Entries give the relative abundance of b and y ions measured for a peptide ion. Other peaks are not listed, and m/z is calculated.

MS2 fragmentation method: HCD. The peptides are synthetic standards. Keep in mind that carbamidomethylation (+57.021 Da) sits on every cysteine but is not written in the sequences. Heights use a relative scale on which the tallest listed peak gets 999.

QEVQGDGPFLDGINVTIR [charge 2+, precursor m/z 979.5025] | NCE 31
175.1190 (210) [y_1+]
258.1085 (649) [b_2+]
288.2030 (100) [y_2+]
357.1768 (529) [b_3+]
389.2507 (420) [y_3+]
485.2354 (70) [b_4+]
488.3191 (150) [y_4+]
542.2569 (20) [b_5+]
602.3621 (420) [y_5+]
622.8535 (60) [y_11++]
651.3643 (20) [y_12++]
657.2839 (80) [b_6+]
714.3053 (20) [b_7+]
715.4461 (60) [y_6+]
737.3884 (20) [y_14++]
772.4676 (999) [y_7+]
801.4177 (70) [y_15++]
850.9520 (10) [y_16++]
887.4945 (749) [y_8+]
1000.5786 (400) [y_9+]
1147.6470 (80) [y_10+]
1244.6997 (410) [y_11+]
1301.7212 (719) [y_12+]
1416.7482 (150) [y_13+]
1473.7697 (420) [y_14+]
1601.8282 (120) [y_15+]
1700.8966 (20) [y_16+]

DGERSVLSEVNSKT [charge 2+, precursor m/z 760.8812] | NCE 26
248.1605 (143) [y_2+]
335.1925 (143) [y_3+]
449.2354 (143) [y_4+]
548.3038 (71) [y_5+]
637.3046 (143) [b_12++]
644.2998 (143) [b_6+]
701.3521 (143) [b_13++]
703.3677 (999) [y_13++]
757.3839 (285) [b_7+]
764.3785 (71) [y_7+]
973.4585 (285) [b_9+]
1072.5270 (285) [b_10+]
1186.5698 (285) [b_11+]
1273.6019 (214) [b_12+]

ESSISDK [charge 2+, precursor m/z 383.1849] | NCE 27
147.1128 (210) [y_1+]
217.0819 (20) [b_2+]
262.1397 (140) [y_2+]
275.1476 (40) [y_5++]
318.6636 (20) [y_6++]
349.1718 (999) [y_3+]
462.2558 (160) [y_4+]
549.2878 (250) [y_5+]
636.3199 (90) [y_6+]

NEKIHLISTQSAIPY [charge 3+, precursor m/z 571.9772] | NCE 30
182.0812 (30) [y_1+]
244.0928 (40) [b_2+]
279.1339 (999) [y_2+]
582.8222 (40) [b_10++]
622.3307 (20) [b_5+]
626.3383 (60) [b_11++]
661.8568 (120) [b_12++]
718.3988 (30) [b_13++]
735.4148 (20) [b_6+]
848.4988 (30) [b_7+]
1322.7063 (20) [b_12+]

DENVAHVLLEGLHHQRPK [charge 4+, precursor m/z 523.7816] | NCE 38
147.1128 (60) [y_1+]
244.1656 (170) [y_2+]
245.0768 (370) [b_2+]
333.1957 (250) [y_5++]
359.1198 (110) [b_3+]
400.2667 (140) [y_3+]
401.7252 (360) [y_6++]
458.1881 (10) [b_4+]
458.2672 (50) [y_7++]
486.7780 (330) [y_8++]
521.9670 (270) [y_13+++]
528.3253 (440) [y_4+]
529.2253 (20) [b_5+]
545.6461 (90) [y_14+++]
551.2993 (330) [y_9++]
578.6689 (10) [y_15+++]
607.8412 (500) [y_10++]
616.6832 (30) [y_16+++]
664.3833 (689) [y_11++]
665.3842 (999) [y_5+]
666.2842 (50) [b_6+]
713.9175 (509) [y_12++]
765.3526 (40) [b_7+]
782.4470 (150) [y_13++]
802.4431 (340) [y_6+]
817.9655 (110) [y_14++]
915.5272 (30) [y_7+]
972.5486 (200) [y_8+]
1101.5912 (160) [y_9+]
1214.6753 (80) [y_10+]
1327.7593 (90) [y_11+]
1426.8278 (20) [y_12+]

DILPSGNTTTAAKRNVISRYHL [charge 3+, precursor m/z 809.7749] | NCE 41
132.1019 (59) [y_1+]
229.1183 (999) [b_2+]
269.1608 (411) [y_2+]
432.2242 (78) [y_3+]
675.3573 (118) [y_5+]
714.4152 (98) [y_12++]
764.9390 (137) [y_13++]
788.4413 (98) [y_6+]
815.4628 (157) [y_14++]
865.9866 (196) [y_15++]
951.5189 (372) [y_17++]
995.0349 (431) [y_18++]
1001.5527 (157) [y_8+]
1043.5613 (705) [y_19++]